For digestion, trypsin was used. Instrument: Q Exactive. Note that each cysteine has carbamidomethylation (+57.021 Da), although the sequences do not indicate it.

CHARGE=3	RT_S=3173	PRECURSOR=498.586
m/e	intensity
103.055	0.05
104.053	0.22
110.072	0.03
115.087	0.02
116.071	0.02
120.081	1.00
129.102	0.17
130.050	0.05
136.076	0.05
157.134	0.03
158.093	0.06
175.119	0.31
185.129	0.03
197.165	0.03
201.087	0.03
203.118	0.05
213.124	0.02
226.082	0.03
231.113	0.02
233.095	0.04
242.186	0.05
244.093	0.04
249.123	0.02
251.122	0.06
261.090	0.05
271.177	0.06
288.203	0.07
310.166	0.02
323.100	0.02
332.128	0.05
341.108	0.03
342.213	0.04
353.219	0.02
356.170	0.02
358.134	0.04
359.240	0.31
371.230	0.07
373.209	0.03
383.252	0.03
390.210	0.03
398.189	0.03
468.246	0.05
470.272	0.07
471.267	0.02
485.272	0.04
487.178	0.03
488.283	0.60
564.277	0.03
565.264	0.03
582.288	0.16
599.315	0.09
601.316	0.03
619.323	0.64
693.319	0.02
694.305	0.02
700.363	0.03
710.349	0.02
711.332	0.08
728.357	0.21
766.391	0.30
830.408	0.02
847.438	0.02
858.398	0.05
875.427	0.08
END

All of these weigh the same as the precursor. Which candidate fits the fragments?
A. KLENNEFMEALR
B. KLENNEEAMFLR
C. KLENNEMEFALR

A, i.e. KLENNEFMEALR. Matching the b and y ions to the spectrum gives 13 for A, 8 for B and 9 for C.

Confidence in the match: 0.99
What each peak is: 104.053: imm. M; 120.081: imm. F; 157.134: int(AL-CO); 158.093: y1-NH3; 175.119: y1; 185.129: int(AL); 201.087: int(EA); 226.082: int(EN-H2O); 233.095: int(ME-CO); 242.186: b2; 244.093: int(EN); 261.090: int(ME); 271.177: y2-NH3; 288.203: y2; 310.166: y5^2; 332.128: int(MEA); 342.213: y3-NH3; 353.219: b3-H2O; 356.170: b6-NH3^2; 358.134: int(ENN); 359.240: y3; 371.230: b3; 468.246: b4-NH3; 470.272: y4-H2O; 485.272: b4; 487.178: int(ENNE); 488.283: y4; 582.288: b5-NH3; 599.315: b5; 601.316: y5-H2O; 619.323: y5; 700.363: a6; 710.349: b6-H2O; 711.332: b6-NH3; 728.357: b6; 766.391: y6; 858.398: b7-NH3; 875.427: b7